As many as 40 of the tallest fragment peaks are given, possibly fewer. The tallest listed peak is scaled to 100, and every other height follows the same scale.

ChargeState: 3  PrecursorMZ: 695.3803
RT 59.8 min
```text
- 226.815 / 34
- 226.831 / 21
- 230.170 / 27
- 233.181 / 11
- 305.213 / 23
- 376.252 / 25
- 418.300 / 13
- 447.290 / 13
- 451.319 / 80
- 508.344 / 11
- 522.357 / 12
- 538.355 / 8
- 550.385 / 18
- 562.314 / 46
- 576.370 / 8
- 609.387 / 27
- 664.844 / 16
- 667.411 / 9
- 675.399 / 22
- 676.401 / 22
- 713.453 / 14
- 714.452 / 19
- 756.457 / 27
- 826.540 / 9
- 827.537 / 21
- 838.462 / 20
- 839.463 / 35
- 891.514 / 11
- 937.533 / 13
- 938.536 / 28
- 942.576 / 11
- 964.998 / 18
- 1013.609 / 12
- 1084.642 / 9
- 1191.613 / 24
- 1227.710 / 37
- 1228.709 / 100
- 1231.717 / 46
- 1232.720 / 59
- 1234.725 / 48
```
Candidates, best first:
1) (tmtpro)-ISALSDNGEHFSAK(tmtpro) - 0.99
Mods: a TMTpro tag on the N-terminus and a TMTpro tag on K14
Formula: C79[13C]14H148N20[15N]4O29
Intensity explained: 24%
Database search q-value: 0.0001
Fragment matches: {"305.213": "intact tag", "418.300": "b1", "451.319": "y1", "522.357": "y2", "576.370": "b3", "609.387": "y3", "664.844": "b10 2+", "756.457": "y4", "891.514": "b6", "1191.613": "b9"}

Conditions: Digest: trypsin. Data acquired on Orbitrap Fusion Lumos.